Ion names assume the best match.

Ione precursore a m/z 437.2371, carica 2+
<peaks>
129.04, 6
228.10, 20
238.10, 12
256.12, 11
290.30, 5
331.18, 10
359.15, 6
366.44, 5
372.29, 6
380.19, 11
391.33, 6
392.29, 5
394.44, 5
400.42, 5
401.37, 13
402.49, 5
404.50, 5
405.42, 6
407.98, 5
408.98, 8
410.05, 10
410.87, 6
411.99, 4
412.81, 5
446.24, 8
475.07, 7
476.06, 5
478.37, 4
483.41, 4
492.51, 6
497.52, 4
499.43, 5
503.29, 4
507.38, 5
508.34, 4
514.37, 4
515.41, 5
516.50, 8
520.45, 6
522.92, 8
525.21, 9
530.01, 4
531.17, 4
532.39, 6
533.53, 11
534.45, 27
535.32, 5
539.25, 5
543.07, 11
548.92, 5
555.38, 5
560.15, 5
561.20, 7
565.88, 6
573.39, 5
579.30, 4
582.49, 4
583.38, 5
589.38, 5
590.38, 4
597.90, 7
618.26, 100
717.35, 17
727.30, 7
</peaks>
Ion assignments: {"228.10": "a2+", "238.10": "b2-H2O+", "256.12": "b2+", "331.18": "y3+", "446.24": "y4+", "525.21": "b5-H2O+", "543.07": "b5+", "561.20": "y5+", "618.26": "y6+", "717.35": "y7+", "727.30": "b7+"}
Proposed peptides:
1. (+27.99)-KVGDDIAK [50%]
2. K(+27.99)VGDDIAK [40%]
Same sequence; the site is what is uncertain.
Neutral mass: 872.460 Da

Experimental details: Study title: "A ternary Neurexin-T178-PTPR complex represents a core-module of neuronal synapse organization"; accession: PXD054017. The study covers Mus musculus and Rattus norvegicus. Conditions of this sample: material: brain membrane fraction; treatment: affinity purification with anti-GBRG2; method: Orbitrap Elite, CID top10. The protease here was trypsin. The fragment scans are low resolution (about ±0.5 m/z).